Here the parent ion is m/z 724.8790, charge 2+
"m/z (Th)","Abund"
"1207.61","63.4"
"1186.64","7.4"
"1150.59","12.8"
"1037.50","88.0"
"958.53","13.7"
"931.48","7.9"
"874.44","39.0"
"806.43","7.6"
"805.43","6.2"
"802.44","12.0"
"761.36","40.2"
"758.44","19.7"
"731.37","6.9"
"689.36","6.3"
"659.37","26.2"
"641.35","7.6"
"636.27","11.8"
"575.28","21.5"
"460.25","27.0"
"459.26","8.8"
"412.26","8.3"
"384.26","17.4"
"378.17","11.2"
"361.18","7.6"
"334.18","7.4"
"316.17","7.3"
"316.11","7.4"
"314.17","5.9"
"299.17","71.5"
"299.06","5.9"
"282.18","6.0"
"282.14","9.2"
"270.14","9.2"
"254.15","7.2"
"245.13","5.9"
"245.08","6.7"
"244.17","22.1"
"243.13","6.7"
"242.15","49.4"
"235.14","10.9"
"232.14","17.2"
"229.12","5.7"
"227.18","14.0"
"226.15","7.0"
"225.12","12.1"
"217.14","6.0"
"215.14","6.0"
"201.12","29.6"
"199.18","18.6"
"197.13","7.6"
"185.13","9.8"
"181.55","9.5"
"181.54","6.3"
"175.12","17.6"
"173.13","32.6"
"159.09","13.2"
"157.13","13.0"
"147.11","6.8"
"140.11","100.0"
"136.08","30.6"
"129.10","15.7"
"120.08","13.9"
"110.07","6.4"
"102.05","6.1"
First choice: GK(+56.03)GIYLWDVEGR, strong
PTMs: propionylation on K2
Precursor error: -1.7 ppm
Matched intensity: 53%
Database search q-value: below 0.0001
Source protein: Ornithine aminotransferase, mitochondrial (OAT, P04181)
Location: 65-76
Organism: Homo sapiens
Residues whose order the peaks leave open: G1-K2
Fragment ions:
* 175.12 = y1
* 232.14 = y2
* 361.18 = y3
* 460.25 = y4
* 575.28 = y5
* 761.36 = y6
* 874.44 = y7
* 1037.50 = y8
* 1150.59 = y9
* 1207.61 = y10
* 242.15 = b2
* 299.17 = b3
* 412.26 = b4
* 225.12 = b2-NH3
* 282.14 = b3-NH3
* 384.26 = a4
* 201.12 = VE-CO internal
* 229.12 = VE internal
* 334.18 = GIY internal
* 102.05 = E immonium
* 136.08 = Y immonium
* 159.09 = W immonium

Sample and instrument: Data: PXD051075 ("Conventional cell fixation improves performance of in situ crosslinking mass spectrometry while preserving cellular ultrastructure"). Organisms in this study: Escherichia coli and Homo sapiens. Conditions of this sample: strain: A549; material: cells; treatment: no fixation; dose: 1 mM labeling reagent; time: 30 min labeling; medium: Ham's F-12K with 10% FBS. Digestion: trypsin. The spectra come from Orbitrap Eclipse, and fragmentation was by HCD.